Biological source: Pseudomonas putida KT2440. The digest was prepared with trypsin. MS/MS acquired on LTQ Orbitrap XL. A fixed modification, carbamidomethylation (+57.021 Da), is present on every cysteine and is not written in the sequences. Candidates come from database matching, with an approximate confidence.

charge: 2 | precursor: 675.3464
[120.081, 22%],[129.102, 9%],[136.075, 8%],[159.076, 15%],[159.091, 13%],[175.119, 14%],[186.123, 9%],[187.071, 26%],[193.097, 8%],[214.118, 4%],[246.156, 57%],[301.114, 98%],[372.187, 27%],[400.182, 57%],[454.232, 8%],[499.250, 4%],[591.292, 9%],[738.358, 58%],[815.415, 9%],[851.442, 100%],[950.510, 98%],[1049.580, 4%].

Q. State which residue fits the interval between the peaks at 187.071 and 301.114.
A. Delta = 114.043; match: asparagine (N) (residue mass 114.043).

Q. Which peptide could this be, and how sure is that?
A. DANVVIFVMDAR
Probability correct: 99%

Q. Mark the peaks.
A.
y7: 851.442
y8: 950.510
b3: 301.114
y6: 738.358
b4: 400.182
y2: 246.156
a4: 372.187
b2: 187.071
F immonium: 120.081
a2: 159.076
y1: 175.119
y5: 591.292
NV-CO internal: 186.123
b5: 499.250
y9: 1049.580
NV internal: 214.118

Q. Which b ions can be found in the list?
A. b2, b3, b4 and b5.

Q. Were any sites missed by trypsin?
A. Missed sites: 0.